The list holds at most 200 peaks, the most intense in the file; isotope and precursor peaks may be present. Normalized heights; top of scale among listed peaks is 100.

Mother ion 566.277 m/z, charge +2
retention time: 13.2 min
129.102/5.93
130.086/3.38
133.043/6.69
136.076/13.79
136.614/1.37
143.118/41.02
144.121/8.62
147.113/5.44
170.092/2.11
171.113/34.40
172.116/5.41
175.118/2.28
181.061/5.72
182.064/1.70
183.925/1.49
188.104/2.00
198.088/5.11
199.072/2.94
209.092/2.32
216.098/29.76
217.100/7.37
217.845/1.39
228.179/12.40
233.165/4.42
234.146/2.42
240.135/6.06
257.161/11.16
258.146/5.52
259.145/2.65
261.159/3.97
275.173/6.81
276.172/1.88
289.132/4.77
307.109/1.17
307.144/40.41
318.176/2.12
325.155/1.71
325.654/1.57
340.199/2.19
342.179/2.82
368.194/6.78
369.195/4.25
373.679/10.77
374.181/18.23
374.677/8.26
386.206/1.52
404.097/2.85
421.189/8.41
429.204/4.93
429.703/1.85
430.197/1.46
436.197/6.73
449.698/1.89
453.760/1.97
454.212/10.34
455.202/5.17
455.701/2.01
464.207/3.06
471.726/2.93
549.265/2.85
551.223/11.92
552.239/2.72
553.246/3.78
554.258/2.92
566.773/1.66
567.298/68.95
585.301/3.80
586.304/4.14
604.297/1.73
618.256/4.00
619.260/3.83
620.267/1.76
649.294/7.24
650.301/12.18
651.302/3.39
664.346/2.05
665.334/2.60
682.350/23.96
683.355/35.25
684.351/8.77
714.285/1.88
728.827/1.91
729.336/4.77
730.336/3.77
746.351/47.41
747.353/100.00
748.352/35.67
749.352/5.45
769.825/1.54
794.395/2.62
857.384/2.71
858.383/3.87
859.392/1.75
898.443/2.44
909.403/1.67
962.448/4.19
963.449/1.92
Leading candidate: GLSQPPSM(ox)GNK
Estimated probability: 99%
Close rivals: -
Chemical formula: C46H78N14O17S
Calculated monoisotopic mass: 1130.5390 Da
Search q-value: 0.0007
Precursor neutral mass: 1130.539 Da
Residues the ladder does not order: G1-L2, S7-M8
Peak assignments:
746.351  y7
143.118  a2
171.113  b2
682.350  y7-CH4SO
373.679  y7++
144.121  a2 isotope
649.294  y6
368.194  b4-H2O
240.135  b3-H2O
129.102  y1-H2O
258.146  b3
147.113  y1
172.116  b2 isotope
729.336  y7-NH3
261.159  y2
585.301  y6-CH4SO
730.336  y7-NH3 isotope
130.086  y1-NH3
552.239  y5
857.384  y8-NH3
318.176  y3
325.155  y6++
386.206  b4

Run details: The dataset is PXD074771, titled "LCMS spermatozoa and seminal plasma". The sample was sourced from Equus caballus. Recorded for this sample: material: spermatozoa (semen pellet). Proteins were proteolysed with trypsin. Precursors were fragmented using HCD; instrument: Q Exactive HF.